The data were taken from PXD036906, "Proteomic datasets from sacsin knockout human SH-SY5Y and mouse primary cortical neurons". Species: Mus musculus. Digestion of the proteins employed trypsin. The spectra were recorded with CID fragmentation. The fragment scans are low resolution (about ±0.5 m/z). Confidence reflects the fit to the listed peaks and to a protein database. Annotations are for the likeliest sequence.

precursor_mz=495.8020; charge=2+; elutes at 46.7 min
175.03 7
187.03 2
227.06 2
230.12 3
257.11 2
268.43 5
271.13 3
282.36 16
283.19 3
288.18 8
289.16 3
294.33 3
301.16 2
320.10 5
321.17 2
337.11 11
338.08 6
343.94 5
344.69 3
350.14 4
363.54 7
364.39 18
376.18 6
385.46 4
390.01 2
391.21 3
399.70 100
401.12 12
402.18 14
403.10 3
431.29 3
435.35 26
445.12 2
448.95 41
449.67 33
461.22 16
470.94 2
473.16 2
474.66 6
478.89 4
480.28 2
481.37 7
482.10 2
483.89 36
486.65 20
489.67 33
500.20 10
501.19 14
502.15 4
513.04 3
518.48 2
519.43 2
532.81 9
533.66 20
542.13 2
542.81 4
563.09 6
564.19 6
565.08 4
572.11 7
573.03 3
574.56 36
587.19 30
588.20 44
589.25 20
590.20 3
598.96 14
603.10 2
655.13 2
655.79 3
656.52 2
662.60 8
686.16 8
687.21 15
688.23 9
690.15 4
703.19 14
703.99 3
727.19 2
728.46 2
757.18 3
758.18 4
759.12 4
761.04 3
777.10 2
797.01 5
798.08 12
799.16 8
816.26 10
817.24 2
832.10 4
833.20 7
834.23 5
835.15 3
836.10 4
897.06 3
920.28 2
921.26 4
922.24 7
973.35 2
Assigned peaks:
* 175.03 = y1+
* 288.18 = y2+
* 690.15 = y6+
* 301.16 = b1+
* 501.19 = b3+
* 572.11 = b4+
* 703.19 = b5+
* 816.26 = b6+
* 401.12 = y3-H2O+
* 402.18 = y3-NH3+
* 486.65 = p-H2O++
* 403.10 = y3-NH3+ isotope
* 502.15 = b3+ isotope
* 573.03 = b4+ isotope
* 703.99 = b5+ isotope
* 817.24 = b6+ isotope
Best candidate: [TMT6plex]-ASLAMLR (prob. 50%); else [TMT6plex]-ATMGILR (prob. 5%)
Measured neutral mass: 989.589 Da